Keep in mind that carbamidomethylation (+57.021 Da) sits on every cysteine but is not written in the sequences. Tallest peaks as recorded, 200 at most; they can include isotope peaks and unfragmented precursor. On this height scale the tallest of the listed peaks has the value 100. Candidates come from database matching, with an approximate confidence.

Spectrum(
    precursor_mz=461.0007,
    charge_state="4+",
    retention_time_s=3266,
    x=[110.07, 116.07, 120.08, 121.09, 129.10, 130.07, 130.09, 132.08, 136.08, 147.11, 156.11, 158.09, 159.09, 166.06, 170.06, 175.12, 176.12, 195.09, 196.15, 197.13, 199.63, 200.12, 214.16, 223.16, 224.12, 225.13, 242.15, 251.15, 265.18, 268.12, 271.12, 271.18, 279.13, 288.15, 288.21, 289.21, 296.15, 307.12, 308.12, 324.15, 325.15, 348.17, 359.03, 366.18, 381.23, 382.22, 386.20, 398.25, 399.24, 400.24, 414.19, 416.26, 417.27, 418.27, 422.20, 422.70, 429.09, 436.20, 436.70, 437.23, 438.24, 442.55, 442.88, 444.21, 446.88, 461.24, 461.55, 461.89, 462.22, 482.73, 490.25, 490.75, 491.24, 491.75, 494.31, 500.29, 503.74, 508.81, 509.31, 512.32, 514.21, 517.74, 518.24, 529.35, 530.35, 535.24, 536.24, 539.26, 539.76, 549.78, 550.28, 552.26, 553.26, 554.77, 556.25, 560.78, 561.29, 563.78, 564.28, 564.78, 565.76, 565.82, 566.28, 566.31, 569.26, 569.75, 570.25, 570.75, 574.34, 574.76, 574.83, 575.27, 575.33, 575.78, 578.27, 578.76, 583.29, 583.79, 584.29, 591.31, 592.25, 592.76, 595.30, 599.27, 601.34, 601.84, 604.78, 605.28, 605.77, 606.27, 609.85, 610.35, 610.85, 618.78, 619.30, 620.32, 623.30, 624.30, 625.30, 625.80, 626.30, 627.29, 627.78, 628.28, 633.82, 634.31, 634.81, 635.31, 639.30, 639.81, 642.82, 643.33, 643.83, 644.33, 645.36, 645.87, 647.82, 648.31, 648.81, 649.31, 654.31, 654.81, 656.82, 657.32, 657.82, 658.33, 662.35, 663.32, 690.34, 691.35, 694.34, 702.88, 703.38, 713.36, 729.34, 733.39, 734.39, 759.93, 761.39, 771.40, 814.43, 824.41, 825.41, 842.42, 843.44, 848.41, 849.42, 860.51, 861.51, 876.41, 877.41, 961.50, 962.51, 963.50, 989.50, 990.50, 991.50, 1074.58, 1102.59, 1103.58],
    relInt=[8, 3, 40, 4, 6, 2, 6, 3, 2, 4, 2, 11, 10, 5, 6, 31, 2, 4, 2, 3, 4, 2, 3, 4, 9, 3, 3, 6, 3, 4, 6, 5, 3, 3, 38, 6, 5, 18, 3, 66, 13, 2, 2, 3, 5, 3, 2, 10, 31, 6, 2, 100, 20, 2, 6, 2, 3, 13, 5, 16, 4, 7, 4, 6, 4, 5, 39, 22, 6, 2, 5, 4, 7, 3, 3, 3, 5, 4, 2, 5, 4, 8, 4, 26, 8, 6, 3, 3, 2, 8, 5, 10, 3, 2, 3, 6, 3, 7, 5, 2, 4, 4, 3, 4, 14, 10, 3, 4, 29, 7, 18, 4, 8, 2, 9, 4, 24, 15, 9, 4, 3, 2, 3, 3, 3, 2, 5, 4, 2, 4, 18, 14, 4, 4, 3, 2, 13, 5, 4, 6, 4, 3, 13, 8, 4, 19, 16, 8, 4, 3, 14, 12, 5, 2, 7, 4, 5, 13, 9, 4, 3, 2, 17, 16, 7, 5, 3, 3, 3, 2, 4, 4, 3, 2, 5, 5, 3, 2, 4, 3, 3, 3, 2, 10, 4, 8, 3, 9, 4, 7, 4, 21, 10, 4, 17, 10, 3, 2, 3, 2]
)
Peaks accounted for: 175.12 = y_1 +R, 288.21 = y_2 +L, 416.26 = y_3 +Q, 529.35 = y_4 +L, 265.18 = y_4²⁺, 860.51 = y_7 +PSF, 508.81 = y_8²⁺ +R, 609.85 = y_10²⁺ +AM, 645.36 = y_11²⁺ +A, 702.88 = y_12²⁺ +D, 324.15 = b_2 +WH, 437.23 = b_3 +L, 552.26 = b_4 +D, 623.30 = b_5 +A, 694.34 = b_6 +A, 491.24 = b_8²⁺ +MR, 583.29 = b_10²⁺ +PS, 656.82 = b_11²⁺ +F, 713.36 = b_12²⁺ +L, 158.09 = y_1-NH3, 271.18 = y_2-NH3, 398.25 = y_3-H2O, 399.24 = y_3-NH3, 200.12 = y_3-NH3²⁺, 512.32 = y_4-NH3, 500.29 = y_8-NH3²⁺, 565.82 = y_9-NH3²⁺, 601.34 = y_10-NH3²⁺, 482.73 = b_8-NH3²⁺, 647.82 = b_11-H2O²⁺, 648.31 = b_11-NH3²⁺, 296.15 = a_2, 595.30 = a_5, 214.16 = internal LQ-CO, 223.16 = internal HL-CO, 242.15 = internal LQ, 251.15 = internal HL, 288.15 = internal MR, 366.18 = internal HLD, 110.07 = imm(H), 120.08 = imm(F), 159.09 = imm(W), 121.09 = imm(F) iso1, 176.12 = y_1 iso1, 289.21 = y_2 iso1, 325.15 = b_2 iso1, 400.24 = y_3-NH3 iso1, 417.27 = y_3 iso1, 418.27 = y_3 iso2, 438.24 = b_3 iso1, 491.75 = b_8²⁺ iso1, 509.31 = y_8²⁺ iso1, 530.35 = y_4 iso1, 553.26 = b_4 iso1, 583.79 = b_10²⁺ iso1, 584.29 = b_10²⁺ iso2, 601.84 = y_10-NH3²⁺ iso1, 610.35 = y_10²⁺ iso1, 610.85 = y_10²⁺ iso2, 624.30 = b_5 iso1, 625.30 = b_5 iso2, 645.87 = y_11²⁺ iso1, 648.81 = b_11-NH3²⁺ iso1, 649.31 = b_11-NH3²⁺ iso2, 657.32 = b_11²⁺ iso1, 657.82 = b_11²⁺ iso2, 703.38 = y_12²⁺ iso1, 861.51 = y_7 iso1
Proposed peptide: WHLDAAMRPSFLQLR - 0.99
Modifications: none | Formula: C84H129N25O20S | Share of listed intensity explained: 50% | Cleavages seen: 12 of 14 | From protein: Tyrosine-protein kinase CSK (CSK, P41240) | Taxon: Homo sapiens | Precursor neutral mass: 1839.974 Da | Residues the ladder does not order: W1-H2, P9-S10

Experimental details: Species: Homo sapiens. Fragmented by HCD.